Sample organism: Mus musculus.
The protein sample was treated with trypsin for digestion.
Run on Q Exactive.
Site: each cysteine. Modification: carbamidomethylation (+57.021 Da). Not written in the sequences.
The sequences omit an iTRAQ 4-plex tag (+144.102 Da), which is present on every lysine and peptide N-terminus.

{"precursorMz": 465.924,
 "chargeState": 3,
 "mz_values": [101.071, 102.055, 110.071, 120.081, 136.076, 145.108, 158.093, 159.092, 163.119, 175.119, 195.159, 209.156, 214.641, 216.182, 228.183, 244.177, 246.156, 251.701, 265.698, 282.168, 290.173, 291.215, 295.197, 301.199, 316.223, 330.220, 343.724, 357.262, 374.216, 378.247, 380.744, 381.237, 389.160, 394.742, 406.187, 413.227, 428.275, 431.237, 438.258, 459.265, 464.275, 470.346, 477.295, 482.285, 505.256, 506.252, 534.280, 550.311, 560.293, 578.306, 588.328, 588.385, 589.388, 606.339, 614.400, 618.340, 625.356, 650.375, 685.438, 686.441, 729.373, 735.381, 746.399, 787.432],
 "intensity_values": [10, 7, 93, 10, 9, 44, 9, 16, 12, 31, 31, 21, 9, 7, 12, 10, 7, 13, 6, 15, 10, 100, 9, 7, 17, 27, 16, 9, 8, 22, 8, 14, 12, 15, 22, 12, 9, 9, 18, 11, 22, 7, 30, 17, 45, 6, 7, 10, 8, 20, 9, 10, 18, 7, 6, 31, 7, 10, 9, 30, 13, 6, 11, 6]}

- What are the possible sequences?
  #1 HVTPAQIVCAR | almost certain

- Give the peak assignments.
  y1 at 175.12 | y2 at 246.16 | y3 at 406.19 | y4 at 505.26 | y5 at 618.34 | y6 at 746.40 | b1 at 282.17 | b2 at 381.24 | b3 at 482.29 | b4^2 at 290.17 | b5 at 650.38 | y1-NH3 at 158.09 | y3-NH3 at 389.16 | y6-NH3 at 729.37 | b3-H2O at 464.28 | Q immonium at 101.07 | H immonium at 110.07 | tag ion at 145.11

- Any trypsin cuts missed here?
  Missed cleavages: none.